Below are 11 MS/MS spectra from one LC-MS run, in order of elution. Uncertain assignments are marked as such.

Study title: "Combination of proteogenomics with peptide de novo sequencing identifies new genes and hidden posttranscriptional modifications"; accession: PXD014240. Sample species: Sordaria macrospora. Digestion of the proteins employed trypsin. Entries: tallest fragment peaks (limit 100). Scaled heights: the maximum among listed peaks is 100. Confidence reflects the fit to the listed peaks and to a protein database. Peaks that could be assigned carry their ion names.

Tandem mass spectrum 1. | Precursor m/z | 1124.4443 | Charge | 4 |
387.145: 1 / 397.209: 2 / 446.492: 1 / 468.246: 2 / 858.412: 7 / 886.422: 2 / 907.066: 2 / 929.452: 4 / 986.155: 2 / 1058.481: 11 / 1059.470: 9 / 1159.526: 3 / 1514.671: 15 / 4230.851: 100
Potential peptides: no reliable match

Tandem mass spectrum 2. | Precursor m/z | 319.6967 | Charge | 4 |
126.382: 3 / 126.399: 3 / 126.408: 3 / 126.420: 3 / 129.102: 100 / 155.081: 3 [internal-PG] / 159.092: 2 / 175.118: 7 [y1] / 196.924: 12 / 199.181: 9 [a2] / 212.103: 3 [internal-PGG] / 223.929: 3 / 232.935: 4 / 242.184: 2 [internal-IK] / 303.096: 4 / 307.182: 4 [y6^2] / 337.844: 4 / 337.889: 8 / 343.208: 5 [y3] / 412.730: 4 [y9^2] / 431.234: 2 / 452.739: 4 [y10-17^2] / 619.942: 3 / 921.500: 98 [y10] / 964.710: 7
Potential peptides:
- LIKPGGPGGRPAR - 0.85
Mods: none
Calculated mass: 1274.7571 Da
Precursor mass error: +0.4 ppm
Order not shown by the fragments: L1-K3, G5-P7, G8-R10, P11-A12

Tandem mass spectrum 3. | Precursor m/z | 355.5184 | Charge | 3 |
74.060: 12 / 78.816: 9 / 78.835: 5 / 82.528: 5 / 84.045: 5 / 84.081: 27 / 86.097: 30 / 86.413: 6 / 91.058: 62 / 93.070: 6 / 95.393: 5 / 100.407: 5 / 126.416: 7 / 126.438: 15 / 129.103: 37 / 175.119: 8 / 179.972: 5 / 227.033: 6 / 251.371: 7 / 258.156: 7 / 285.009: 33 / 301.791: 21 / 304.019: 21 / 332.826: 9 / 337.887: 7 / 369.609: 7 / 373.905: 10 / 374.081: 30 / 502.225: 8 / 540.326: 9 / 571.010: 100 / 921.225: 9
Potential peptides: unknown

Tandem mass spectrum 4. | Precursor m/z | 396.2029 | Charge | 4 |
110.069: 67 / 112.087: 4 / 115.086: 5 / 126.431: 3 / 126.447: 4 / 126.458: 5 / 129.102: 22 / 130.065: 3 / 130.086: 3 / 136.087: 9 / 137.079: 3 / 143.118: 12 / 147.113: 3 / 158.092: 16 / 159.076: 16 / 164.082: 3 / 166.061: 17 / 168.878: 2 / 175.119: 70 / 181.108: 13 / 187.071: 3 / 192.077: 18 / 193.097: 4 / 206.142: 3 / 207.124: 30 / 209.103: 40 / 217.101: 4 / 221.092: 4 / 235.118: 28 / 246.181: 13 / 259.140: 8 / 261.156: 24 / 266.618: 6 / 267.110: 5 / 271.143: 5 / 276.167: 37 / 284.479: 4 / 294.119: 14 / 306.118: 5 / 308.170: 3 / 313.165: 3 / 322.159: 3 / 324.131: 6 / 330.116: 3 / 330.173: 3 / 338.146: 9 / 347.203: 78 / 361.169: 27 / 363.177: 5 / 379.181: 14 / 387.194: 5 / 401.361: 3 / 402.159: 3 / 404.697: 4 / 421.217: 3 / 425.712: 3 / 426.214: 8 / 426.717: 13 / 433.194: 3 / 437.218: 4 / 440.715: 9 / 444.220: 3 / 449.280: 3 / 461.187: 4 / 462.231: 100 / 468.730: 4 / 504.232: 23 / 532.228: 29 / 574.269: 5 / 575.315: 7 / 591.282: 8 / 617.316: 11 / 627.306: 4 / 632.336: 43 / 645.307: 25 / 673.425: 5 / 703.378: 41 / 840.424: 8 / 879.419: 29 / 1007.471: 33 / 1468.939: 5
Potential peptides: unidentified

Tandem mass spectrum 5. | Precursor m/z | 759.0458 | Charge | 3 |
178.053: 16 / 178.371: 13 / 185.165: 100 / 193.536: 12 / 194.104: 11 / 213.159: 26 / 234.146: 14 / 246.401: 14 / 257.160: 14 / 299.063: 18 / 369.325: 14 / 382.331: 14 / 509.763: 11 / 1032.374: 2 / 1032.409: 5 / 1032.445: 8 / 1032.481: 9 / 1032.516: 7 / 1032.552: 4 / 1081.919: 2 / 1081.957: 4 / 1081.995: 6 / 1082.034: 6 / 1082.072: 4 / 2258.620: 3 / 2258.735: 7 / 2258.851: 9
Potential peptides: unidentified

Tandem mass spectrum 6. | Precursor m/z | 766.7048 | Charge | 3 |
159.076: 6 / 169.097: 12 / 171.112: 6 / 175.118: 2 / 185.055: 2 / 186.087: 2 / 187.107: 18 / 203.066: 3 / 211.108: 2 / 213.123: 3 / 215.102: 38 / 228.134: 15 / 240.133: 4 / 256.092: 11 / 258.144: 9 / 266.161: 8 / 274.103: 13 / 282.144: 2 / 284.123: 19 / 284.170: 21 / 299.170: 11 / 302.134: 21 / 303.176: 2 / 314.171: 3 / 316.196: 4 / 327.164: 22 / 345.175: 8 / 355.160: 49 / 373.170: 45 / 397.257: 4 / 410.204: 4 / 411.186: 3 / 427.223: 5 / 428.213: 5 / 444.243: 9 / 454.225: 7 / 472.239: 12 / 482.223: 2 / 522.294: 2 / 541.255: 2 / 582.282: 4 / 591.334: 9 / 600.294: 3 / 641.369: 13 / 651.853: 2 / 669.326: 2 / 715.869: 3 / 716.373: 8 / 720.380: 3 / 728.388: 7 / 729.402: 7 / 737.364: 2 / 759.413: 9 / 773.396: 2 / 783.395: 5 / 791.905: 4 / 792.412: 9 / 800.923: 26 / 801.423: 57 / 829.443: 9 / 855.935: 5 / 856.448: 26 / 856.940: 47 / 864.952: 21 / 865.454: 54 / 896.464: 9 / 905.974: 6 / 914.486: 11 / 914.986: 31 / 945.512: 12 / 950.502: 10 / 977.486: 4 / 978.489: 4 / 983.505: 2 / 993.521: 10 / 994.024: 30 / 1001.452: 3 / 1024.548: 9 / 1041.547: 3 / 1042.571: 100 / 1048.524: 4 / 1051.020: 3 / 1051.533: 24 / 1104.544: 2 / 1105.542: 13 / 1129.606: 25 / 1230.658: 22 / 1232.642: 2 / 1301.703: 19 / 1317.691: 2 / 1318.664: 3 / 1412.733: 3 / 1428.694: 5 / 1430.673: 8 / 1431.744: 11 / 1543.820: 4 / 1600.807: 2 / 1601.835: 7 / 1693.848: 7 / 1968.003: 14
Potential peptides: no peptide assigned

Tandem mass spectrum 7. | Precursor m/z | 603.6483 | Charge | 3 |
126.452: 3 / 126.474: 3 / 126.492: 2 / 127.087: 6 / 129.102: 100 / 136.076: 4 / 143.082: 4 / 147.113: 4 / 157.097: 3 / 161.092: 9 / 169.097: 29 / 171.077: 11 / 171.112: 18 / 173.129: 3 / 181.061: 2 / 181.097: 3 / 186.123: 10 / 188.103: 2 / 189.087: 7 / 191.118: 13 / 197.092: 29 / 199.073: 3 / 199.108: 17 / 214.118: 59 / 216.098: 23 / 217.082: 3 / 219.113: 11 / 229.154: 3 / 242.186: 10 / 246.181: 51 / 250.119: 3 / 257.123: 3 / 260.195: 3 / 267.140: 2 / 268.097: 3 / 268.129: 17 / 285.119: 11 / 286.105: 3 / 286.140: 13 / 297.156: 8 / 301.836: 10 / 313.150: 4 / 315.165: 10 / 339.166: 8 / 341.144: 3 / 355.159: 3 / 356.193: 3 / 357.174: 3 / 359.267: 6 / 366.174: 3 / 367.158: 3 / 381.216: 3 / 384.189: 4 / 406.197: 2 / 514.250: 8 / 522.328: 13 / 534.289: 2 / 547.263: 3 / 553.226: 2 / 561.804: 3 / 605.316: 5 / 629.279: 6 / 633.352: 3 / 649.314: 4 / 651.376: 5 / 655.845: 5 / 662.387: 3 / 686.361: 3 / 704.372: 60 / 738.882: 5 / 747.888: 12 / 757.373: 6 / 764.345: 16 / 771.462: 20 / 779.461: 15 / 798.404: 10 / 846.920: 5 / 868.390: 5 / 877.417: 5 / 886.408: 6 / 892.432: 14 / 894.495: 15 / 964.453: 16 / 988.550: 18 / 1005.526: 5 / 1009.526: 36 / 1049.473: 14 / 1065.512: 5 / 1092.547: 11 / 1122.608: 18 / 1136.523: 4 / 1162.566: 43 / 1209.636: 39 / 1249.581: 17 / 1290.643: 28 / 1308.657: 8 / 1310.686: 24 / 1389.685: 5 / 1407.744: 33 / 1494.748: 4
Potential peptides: unknown

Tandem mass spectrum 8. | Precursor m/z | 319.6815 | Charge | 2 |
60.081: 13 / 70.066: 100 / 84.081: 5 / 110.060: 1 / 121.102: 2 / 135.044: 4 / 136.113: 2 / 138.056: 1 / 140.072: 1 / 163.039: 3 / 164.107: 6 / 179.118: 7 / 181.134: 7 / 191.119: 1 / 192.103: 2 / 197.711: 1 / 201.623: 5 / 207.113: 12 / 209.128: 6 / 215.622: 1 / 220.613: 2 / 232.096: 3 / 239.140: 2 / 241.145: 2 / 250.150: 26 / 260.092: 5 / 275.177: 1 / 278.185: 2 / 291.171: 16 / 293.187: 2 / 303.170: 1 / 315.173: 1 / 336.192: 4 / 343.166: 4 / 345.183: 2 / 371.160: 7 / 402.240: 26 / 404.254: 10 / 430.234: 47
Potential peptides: no peptide assigned

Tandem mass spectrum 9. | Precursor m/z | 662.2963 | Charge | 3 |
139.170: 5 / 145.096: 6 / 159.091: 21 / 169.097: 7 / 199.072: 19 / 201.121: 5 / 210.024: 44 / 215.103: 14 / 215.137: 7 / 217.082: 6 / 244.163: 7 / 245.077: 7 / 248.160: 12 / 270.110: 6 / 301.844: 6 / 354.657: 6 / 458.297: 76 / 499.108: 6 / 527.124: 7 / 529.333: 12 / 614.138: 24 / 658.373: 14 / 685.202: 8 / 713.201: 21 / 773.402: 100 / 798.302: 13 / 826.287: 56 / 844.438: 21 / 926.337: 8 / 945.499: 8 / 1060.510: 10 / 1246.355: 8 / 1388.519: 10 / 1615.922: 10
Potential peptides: no reliable match

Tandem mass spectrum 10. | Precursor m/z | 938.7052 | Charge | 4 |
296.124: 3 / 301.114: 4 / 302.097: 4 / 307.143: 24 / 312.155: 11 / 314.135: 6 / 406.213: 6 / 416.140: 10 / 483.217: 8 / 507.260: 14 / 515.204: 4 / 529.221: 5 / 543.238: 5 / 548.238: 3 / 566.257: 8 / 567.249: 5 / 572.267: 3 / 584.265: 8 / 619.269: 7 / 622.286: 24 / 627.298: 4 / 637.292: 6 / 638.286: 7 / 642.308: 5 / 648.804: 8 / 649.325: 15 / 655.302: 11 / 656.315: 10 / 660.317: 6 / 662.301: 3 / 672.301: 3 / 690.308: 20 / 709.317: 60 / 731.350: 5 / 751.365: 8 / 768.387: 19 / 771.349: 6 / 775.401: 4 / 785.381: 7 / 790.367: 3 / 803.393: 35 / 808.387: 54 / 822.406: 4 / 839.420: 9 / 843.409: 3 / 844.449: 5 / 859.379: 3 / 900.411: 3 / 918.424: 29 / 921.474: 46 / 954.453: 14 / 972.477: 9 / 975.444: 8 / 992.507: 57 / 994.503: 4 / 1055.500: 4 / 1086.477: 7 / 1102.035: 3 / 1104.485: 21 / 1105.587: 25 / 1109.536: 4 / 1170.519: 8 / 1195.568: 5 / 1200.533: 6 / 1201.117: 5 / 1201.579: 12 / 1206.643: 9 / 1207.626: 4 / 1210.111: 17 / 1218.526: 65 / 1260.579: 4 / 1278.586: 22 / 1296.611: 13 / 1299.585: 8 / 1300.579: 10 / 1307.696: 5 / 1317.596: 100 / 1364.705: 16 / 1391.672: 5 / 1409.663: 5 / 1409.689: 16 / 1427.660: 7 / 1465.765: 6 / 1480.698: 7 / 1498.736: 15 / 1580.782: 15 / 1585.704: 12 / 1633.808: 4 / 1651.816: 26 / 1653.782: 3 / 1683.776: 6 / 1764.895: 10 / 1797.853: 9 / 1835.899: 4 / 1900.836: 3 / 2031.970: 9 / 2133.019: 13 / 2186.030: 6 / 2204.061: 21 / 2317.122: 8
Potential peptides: none found

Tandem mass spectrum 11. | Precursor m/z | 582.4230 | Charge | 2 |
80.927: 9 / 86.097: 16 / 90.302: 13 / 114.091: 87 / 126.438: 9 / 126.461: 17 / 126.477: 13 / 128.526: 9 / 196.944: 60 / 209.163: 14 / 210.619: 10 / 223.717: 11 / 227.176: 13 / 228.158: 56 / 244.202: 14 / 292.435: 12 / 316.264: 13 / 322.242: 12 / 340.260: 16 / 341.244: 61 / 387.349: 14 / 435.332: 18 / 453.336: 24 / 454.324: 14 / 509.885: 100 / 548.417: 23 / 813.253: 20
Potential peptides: no peptide assigned